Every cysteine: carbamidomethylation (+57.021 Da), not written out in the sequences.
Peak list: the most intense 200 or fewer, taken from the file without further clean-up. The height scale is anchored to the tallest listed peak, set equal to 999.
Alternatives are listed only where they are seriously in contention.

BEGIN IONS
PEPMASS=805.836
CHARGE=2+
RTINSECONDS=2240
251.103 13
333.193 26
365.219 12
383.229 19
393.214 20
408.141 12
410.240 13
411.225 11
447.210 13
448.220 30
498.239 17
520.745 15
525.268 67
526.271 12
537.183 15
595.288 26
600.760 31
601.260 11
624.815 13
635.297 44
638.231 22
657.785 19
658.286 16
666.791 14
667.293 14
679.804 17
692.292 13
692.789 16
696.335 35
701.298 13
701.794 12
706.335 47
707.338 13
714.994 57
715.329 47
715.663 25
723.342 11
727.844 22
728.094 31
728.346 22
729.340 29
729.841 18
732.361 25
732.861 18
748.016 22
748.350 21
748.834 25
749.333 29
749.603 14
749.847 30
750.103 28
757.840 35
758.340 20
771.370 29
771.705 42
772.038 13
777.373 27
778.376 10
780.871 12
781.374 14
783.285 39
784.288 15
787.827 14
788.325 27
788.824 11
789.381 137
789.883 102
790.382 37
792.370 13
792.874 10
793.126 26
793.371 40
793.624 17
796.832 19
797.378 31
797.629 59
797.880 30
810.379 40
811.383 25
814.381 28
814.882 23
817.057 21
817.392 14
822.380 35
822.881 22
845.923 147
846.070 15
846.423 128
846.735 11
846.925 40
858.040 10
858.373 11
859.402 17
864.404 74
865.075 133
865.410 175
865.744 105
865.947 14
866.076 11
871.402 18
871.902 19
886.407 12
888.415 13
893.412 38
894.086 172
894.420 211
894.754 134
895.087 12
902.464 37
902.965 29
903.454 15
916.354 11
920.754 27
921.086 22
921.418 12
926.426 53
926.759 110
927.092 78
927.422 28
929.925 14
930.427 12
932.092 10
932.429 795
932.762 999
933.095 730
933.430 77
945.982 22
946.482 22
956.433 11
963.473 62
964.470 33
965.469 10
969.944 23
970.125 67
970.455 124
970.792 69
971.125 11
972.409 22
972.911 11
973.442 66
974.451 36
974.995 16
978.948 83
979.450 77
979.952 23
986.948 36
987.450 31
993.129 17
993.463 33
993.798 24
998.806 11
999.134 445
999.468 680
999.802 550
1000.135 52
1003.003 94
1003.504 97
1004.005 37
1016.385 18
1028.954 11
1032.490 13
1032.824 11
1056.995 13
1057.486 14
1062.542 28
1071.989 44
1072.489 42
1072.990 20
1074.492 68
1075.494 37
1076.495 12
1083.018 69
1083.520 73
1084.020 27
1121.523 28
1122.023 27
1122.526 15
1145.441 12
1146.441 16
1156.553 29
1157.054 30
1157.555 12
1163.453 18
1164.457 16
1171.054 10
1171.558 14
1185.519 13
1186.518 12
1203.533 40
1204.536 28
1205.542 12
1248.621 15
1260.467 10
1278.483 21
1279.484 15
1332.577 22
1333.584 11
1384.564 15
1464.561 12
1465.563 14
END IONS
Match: DYEETYNTFDWK
Conf.: 0.90
Runners-up: none
Mods: none
Bonds covered: 10 of 11
Order not fixed by the main ion series: D1-Y2
Peaks accounted for:
1074.49	y8
973.44	y7
810.38	y6
1203.53	y9
783.29	b6-H2O
1075.49	y8 M+1
974.45	y7 M+1
696.34	y5
448.22	y3
1204.54	y9 M+1
595.29	y4
333.19	y2
811.38	y6 M+1
638.23	b5
1332.58	y10
1278.48	b10
796.83	precursor-H2O 2+
657.79	y10-H2O 2+
1016.39	b8
1163.45	b9
1164.46	b9 M+1
1146.44	b9-H2O M+1
658.29	y10-H2O 2+ M+1
1279.48	b10 M+1
537.18	b4
784.29	b6-H2O M+1
666.79	y10 2+
1465.56	b11 M+1
667.29	y10 2+ M+1
1185.52	y9-H2O
251.10	a2
792.37	y6-H2O
1145.44	b9-H2O
1205.54	y9 M+2
1464.56	b11
1076.50	y8 M+2
408.14	b3
1186.52	y9-H2O M+1
1333.58	y10 M+1
1260.47	b10-H2O

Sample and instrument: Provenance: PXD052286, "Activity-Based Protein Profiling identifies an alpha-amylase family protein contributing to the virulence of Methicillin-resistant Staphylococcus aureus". The sample comes from Staphylococcus aureus. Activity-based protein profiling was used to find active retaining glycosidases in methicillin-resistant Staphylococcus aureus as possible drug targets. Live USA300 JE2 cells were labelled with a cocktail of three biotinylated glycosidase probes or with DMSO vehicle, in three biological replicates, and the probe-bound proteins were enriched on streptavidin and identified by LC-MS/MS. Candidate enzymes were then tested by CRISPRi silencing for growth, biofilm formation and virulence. Conditions of this sample: strain: USA300 JE2; material: cells; medium: tryptic soy agar with 100 mM MgCl2; time: 24 h growth; extract: streptavidin enrichment of probe-labelled proteins. Enzymatic digestion was performed using trypsin. Mass spectrometer LTQ Orbitrap, fragmentation CID.